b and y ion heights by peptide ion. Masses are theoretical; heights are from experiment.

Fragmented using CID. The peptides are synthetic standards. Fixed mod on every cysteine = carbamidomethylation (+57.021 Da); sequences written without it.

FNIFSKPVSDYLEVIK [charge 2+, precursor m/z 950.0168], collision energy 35
359.265	20	y3
375.203	80	b3
488.308	20	y4
522.271	30	b4
581.821	20	y10²⁺
601.392	10	y5
609.303	60	b5
645.869	10	y11²⁺
689.385	30	y12²⁺
706.366	10	b12²⁺
737.398	50	b6
762.919	120	y13²⁺
764.455	120	y6
770.888	50	b13²⁺
819.461	90	y14²⁺
820.422	40	b14²⁺
834.451	10	b7
876.964	40	b15²⁺
879.482	30	y7
933.519	40	b8
966.514	50	y8
1020.551	20	b9
1065.583	20	y9
1135.578	70	b10
1162.635	999	y10
1290.730	110	y11
1298.642	20	b11
1377.762	150	y12
1411.726	20	b12
1524.831	60	y13
1540.768	40	b13
1639.837	40	b14
1752.921	30	b15

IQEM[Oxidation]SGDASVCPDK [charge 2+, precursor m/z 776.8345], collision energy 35
242.150	100	b2
262.140	40	y2
359.193	509	y3
371.193	100	b3
518.228	150	b4
519.223	999	y4
605.260	50	b5
618.292	180	y5
656.263	190	y12²⁺
662.281	30	b6
705.324	400	y6
720.292	200	y13²⁺
848.345	140	b8
891.388	130	y8
935.378	80	b9
948.409	340	y9
1034.446	320	b10
1035.441	629	y10
1182.477	320	y11
1194.477	350	b11
1311.519	799	y12
1406.556	60	b13

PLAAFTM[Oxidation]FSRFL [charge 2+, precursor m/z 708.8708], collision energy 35
211.144	102	b2
279.170	82	y2
282.181	133	b3
353.218	122	b4
435.271	173	y3
459.231	20	y7²⁺
500.287	112	b5
522.303	194	y4
532.765	20	y8²⁺
568.284	31	y9²⁺
569.789	999	b10²⁺
601.334	112	b6
603.802	71	y10²⁺
643.324	907	b11²⁺
660.344	153	y11²⁺
669.372	224	y5
748.370	92	b7
816.407	143	y6
895.438	92	b8
917.455	316	y7
982.470	82	b9
1064.523	316	y8
1135.560	184	y9
1138.571	173	b10
1206.598	265	y10
1285.640	20	b11
1319.682	20	y11

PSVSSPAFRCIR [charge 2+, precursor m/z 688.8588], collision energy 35
284.160	193	b3
288.203	161	y2
371.193	193	b4
448.234	516	y3
458.225	193	b5
460.250	741	y7²⁺
465.246	97	b9²⁺
503.766	290	y8²⁺
545.261	258	b10²⁺
547.282	516	y9²⁺
555.277	97	b6
596.816	741	y10²⁺
601.803	193	b11²⁺
604.335	193	y4
626.314	161	b7
640.332	838	y11²⁺
751.403	129	y5
773.383	64	b8
822.440	64	y6
919.493	516	y7
929.484	322	b9
1006.525	129	y8
1089.515	193	b10
1093.557	129	y9
1202.599	999	b11

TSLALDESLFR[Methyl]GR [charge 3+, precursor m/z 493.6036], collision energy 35
189.087	110	b2
302.171	60	b3
373.208	70	b4
375.224	40	y6²⁺
439.746	110	y7²⁺
486.292	20	b5
497.259	10	y8²⁺
553.801	639	y9²⁺
589.320	999	y10²⁺
645.862	939	y11²⁺
689.378	140	y12²⁺

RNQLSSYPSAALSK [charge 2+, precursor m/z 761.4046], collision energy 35
234.145	110	y2
347.229	130	y3
399.210	40	b3
418.266	140	y4
425.214	10	b7²⁺
462.245	20	y9²⁺
473.741	30	b8²⁺
489.303	60	y5
512.294	120	b4
517.257	20	b9²⁺
552.775	110	b10²⁺
562.303	20	y11²⁺
576.335	50	y6
588.294	220	b11²⁺
599.326	90	b5
644.836	40	b12²⁺
673.388	490	y7
683.354	10	y13²⁺
686.358	160	b6
688.352	80	b13²⁺
836.451	90	y8
849.421	999	b7
923.483	70	y9
946.474	50	b8
1010.515	90	y10
1033.506	120	b9
1104.543	280	b10
1123.599	40	y11
1175.580	639	b11
1288.664	709	b12
1365.701	40	y13
1375.696	270	b13